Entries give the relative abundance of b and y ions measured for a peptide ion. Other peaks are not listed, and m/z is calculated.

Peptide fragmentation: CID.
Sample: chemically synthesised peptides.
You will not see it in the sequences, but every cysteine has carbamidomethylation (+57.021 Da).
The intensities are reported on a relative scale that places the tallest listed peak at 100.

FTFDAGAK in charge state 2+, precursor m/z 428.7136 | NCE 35
231.121 3 y5^2+
249.123 53 b2
275.171 2 y3
304.656 2 y6^2+
346.208 12 y4
461.235 12 y5
511.219 5 b4
608.304 100 y6
709.352 21 y7
710.314 6 b7

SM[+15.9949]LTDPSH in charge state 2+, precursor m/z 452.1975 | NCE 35
156.077 6 y1
228.098 2 y4^2+
235.075 62 b2
243.109 3 y2
278.622 2 y5^2+
340.162 57 y3
348.159 34 b3
408.681 16 y7^2+
556.236 59 y5
564.233 28 b5
669.320 100 y6
748.318 3 b7

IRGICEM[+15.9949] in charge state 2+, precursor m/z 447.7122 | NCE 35
166.053 52 y1
270.192 25 b2
295.096 27 y2
300.668 1 b5^2+
327.214 3 b3
365.189 11 b6^2+
391.170 6 y6^2+
440.298 96 b4
455.126 36 y3
568.211 2 y4
600.329 75 b5
625.232 25 y5
729.371 100 b6
781.333 3 y6

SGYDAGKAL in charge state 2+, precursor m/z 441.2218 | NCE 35
132.102 9 y1
145.061 5 b2
203.139 16 y2
287.663 27 y6^2+
308.124 33 b3
331.234 7 y3
340.156 2 b7^2+
369.195 57 y7^2+
375.674 14 b8^2+
388.255 67 y4
397.706 11 y8^2+
423.151 62 b4
459.293 52 y5
494.188 33 b5
551.210 5 b6
574.320 100 y6
679.305 30 b7
737.383 21 y7
750.342 58 b8
794.404 3 y8

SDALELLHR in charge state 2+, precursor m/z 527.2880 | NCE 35
175.119 12 y1
203.066 11 b2
274.103 33 b3
312.178 34 y2
334.198 3 y5^2+
387.187 9 b4
390.740 18 y6^2+
425.262 45 y3
426.259 100 y7^2+
483.772 7 y8^2+
516.230 10 b5
538.346 61 y4
629.314 12 b6
667.389 91 y5
742.398 7 b7
780.473 26 y6
851.510 14 y7
879.457 15 b8

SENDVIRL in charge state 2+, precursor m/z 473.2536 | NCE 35
217.082 45 b2
288.203 48 y2
331.125 4 b3
365.216 7 y6^2+
401.287 64 y3
407.706 60 b7^2+
429.738 10 y7^2+
446.152 20 b4
500.355 29 y4
545.220 21 b5
615.382 23 y5
658.304 15 b6
729.425 100 y6
814.405 12 b7

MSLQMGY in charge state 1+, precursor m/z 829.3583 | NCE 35
239.103 2 y2
332.164 16 b3
370.143 8 y3
460.222 35 b4
498.202 26 y4
591.263 100 b5
611.286 24 y5
648.284 92 b6
698.318 1 y6

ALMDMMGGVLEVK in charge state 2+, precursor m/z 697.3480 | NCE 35
246.181 26 y2
316.169 5 b3
375.224 38 y3
416.733 2 y8^2+
431.196 25 b4
482.254 2 y9^2+
488.308 63 y4
562.236 56 b5
587.376 11 y5
605.287 96 y11^2+
644.398 47 y6
661.829 10 y12^2+
701.419 7 y7
750.298 39 b7
807.320 9 b8
832.460 100 y8
906.388 47 b9
963.500 36 y9
1019.472 59 b10
1078.527 58 y10
1148.515 47 b11
1209.568 38 y11
1247.583 48 b12

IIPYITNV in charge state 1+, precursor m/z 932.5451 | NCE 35
446.261 2 y4
487.292 5 b4
600.376 9 b5
701.423 7 b6
706.377 100 y6
815.466 7 b7

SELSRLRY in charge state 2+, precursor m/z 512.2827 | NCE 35
182.081 14 y1
217.082 28 b2
304.187 2 y4^2+
330.166 10 b3
338.182 5 y2
347.703 5 y5^2+
404.245 100 y6^2+
417.198 1 b4
421.746 52 b7^2+
451.266 15 y3
468.767 3 y7^2+
573.299 10 b5
686.383 9 b6
694.399 4 y5
807.484 1 y6
842.484 6 b7

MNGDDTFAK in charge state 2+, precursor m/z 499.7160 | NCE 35
147.113 2 y1
218.150 4 y2
246.091 21 b2
303.112 2 b3
365.218 3 y3
418.139 3 b4
434.196 7 y8^2+
466.266 9 y4
533.166 3 b5
581.293 10 y5
634.214 1 b6
696.320 8 y6
753.341 100 y7
852.319 3 b8
867.384 48 y8

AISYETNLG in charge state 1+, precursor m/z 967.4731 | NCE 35
404.214 1 y4
533.257 2 y5
564.266 5 b5
665.314 5 b6
696.320 4 y6
779.357 18 b7
783.352 5 y7
892.441 100 b8

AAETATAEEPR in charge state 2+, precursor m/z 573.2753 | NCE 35
175.119 2 y1
272.124 38 b3
373.172 10 b4
401.214 30 y3
437.717 3 y8^2+
444.209 37 b5
502.238 22 y9^2+
530.257 42 y4
537.757 2 y10^2+
545.257 15 b6
601.294 41 y5
616.294 18 b7
702.342 100 y6
745.336 17 b8
773.379 25 y7
874.379 44 b9
1003.469 4 y9